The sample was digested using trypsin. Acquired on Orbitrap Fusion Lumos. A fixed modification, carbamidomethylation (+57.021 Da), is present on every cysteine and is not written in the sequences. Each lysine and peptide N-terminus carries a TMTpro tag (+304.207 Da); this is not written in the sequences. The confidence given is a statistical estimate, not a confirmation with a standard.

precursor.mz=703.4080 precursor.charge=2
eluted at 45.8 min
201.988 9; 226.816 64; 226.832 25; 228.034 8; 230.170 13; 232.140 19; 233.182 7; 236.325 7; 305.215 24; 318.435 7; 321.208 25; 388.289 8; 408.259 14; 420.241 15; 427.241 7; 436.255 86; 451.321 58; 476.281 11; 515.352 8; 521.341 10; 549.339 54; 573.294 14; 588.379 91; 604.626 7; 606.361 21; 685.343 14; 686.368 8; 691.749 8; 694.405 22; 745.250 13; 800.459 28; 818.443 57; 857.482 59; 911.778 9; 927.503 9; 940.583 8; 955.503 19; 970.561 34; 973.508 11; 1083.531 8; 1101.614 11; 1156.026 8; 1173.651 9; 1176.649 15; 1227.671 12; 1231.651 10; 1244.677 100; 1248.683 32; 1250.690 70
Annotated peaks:
451.321  y1
588.379  y2
800.459  y4
857.482  y5
970.561  y6
436.255  b1
549.339  b2
606.361  b3
818.443  b5
955.503  b6
420.241  y5-H2O²⁺
408.259  a1
521.341  a2
927.503  a6
694.405  precursor-H2O²⁺
305.215  cleaved tag
Call: MIGPDHK 0.98
Precursor mass error: -2.1 ppm
Share of listed intensity explained: 51%
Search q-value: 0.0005
Precursor neutral mass: 1404.801 Da